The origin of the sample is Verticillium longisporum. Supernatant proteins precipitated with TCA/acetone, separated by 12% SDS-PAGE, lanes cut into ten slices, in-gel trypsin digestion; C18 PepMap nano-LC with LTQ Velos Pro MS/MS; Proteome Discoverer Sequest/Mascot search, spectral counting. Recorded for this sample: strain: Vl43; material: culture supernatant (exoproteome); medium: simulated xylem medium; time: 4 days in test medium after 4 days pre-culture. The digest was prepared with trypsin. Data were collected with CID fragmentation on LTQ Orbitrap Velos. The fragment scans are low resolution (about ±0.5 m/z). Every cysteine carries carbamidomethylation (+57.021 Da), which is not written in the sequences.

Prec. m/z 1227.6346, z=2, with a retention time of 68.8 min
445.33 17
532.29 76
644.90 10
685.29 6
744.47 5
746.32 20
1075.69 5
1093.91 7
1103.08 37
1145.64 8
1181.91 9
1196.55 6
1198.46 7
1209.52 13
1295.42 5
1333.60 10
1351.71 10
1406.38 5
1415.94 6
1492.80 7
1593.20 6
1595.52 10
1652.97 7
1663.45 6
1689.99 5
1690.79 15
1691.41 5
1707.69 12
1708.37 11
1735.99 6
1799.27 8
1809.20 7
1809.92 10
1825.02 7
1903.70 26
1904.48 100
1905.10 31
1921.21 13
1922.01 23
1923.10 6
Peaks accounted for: y4 (445.33), y5 +S (532.29), y7 +TL (746.32), y10 +DTI (1075.69), y12 +IY (1351.71), y15 +SDV (1652.97), b16 (1595.52), b18 +IT (1809.92), y12-H2O (1333.60), b8-H2O (685.29), b13-H2O (1198.46), b17-H2O (1690.79)
Sequences that fit:
  (fo)-TISGATGSVSDVIYDTITLSNIAK, 0.40
  something else, 0.60